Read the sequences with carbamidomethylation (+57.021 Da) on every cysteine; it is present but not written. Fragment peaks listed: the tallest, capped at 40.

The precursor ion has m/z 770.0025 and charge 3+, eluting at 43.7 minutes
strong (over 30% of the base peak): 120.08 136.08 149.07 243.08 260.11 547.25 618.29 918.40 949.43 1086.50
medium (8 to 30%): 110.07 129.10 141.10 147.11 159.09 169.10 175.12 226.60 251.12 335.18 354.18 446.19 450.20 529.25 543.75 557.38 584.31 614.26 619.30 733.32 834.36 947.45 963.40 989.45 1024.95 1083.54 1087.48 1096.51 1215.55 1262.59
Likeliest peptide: MQWYAFHEEPAGGADAPN(+0.98)GMK
Chance of being right: 0.98
Mods: deamidation on N18; Calculated mass: 2306.9725 Da; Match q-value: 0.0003; Order not fixed by the main ion series: M1-Q2, Y4-E8, G12-A14, G19-M20
Identified fragments: imm(H) = 110.07; imm(F) = 120.08; y(1)-H2O = 129.10; imm(Y) = 136.08; int PA-CO = 141.10; y(1) = 147.11; imm(W) = 159.09; int PA = 169.10; b(2)-NH3 = 243.08; b(2) = 260.11; y(3) = 335.18; int PAGGA = 354.18; b(3) = 446.19; y(4) = 450.20; y(12) 2+ = 543.75; y(5) = 547.25; y(6) = 618.29; y(7) = 733.32; y(10) = 918.40; y(11) = 989.45; y(19) 2+ = 1024.95; y(12) = 1086.50; y(13) = 1215.55

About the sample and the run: Sample from Arabidopsis thaliana. The sample: strain: Col-0; genotype: wild type; treatment: 15N metabolic labelling. Proteins were cut into peptides with trypsin. Precursors were fragmented using HCD; instrument: Orbitrap Exploris 240.